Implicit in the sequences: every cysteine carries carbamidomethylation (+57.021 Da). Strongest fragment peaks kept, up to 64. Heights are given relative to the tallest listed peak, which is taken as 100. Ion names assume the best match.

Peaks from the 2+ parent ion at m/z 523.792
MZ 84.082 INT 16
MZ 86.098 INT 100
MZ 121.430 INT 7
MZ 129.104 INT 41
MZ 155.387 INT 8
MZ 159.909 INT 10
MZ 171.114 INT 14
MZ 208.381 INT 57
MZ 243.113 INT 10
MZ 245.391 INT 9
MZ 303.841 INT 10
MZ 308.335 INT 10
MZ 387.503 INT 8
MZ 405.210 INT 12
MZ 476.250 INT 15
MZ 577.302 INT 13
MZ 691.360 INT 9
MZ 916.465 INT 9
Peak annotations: none
Best candidate: none found
Precursor neutral mass: 1045.569 Da

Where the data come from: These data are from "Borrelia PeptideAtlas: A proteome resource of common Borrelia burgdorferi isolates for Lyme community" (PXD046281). Sample: Borreliella burgdorferi. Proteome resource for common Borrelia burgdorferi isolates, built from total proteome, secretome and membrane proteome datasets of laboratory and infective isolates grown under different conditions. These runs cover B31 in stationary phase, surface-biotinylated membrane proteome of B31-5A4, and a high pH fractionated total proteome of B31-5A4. Conditions of this sample: strain: B31; time: stationary phase; method: Q Exactive.